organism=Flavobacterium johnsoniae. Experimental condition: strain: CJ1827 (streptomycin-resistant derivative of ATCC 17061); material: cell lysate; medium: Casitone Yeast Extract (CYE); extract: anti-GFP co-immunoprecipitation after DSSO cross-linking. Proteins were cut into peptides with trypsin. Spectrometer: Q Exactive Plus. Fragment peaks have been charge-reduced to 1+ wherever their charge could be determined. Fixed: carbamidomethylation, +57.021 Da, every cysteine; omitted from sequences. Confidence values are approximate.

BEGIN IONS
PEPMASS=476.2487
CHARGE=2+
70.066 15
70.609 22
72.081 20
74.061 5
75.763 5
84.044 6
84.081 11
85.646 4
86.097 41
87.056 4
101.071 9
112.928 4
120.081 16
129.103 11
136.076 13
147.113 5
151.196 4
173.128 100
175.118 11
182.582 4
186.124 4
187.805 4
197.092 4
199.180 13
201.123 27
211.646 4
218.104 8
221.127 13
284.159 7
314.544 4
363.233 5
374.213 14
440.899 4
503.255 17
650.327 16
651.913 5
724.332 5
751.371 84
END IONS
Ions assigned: immonium V = 72.081; a1+ = 74.061; immonium E-H2O = 84.044; immonium F = 120.081; a2+ = 173.128; y1+ = 175.118; b2+ = 201.123; b3-H2O+ = 284.159; y4+ = 374.213; y5+ = 503.255; y6+ = 650.327; y7+ = 751.371
Interpretation: TVTFEAGAR [0.99]
Mods: none
Precursor mass error: +0.7 ppm
Backbone bonds with an ion: 5 of 8
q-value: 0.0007
Order taken from the database: T1-V2, A6-A8